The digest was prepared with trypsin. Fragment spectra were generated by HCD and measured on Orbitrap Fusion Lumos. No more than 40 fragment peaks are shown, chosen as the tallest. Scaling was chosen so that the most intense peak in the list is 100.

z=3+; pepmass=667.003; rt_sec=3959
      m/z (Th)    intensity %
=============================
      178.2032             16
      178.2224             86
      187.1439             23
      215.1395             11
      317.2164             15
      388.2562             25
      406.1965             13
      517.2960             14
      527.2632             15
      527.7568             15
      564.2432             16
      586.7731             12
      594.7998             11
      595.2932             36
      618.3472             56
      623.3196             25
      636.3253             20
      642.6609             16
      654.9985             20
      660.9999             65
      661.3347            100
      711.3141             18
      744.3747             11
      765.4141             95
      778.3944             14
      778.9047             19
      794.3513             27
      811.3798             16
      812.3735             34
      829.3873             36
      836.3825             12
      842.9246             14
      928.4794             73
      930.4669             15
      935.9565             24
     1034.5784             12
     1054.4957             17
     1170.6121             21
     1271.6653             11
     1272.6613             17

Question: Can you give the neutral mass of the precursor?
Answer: 1997.987 Da = 3 × (m/z − 1.00728).

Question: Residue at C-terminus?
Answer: It is lysine (K).

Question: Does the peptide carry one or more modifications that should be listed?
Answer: Yes, modified as follows: a diglycine remnant of ubiquitin on K8.

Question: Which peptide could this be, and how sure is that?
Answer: QSVEHFTK[GG]YFTEAGLK, 99%

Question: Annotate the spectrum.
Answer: 317.2164 [y3+], 388.2562 [y4+], 406.1965 [b7-H2O++], 517.2960 [y5+], 527.2632 [b8-H2O++], 527.7568 [b8-NH3++], 564.2432 [b5-NH3+], 618.3472 [y6+], 636.3253 [y10++], 660.9999 [prec-H2O+++], 661.3347 [prec-NH3+++], 711.3141 [b6-NH3+], 765.4141 [y7+], 778.3944 [y12++], 811.3798 [b7-H2O+], 812.3735 [b7-NH3+], 829.3873 [b7+], 842.9246 [y13++], 928.4794 [y8+], 935.9565 [y15++], 1054.4957 [b8-NH3+], 1170.6121 [y9+], 1271.6653 [y10+], 1272.6613 [y10+ iso1]

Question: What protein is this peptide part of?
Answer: eIF5-mimic protein 2 (BZW1, Q7L1Q6), residues 224 to 239.

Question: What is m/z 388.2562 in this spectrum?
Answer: For m/z 388.2562, the assignment is y4+: the last 4 residues (AGLK), charge 1+.

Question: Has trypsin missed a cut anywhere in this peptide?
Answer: No missed cleavages.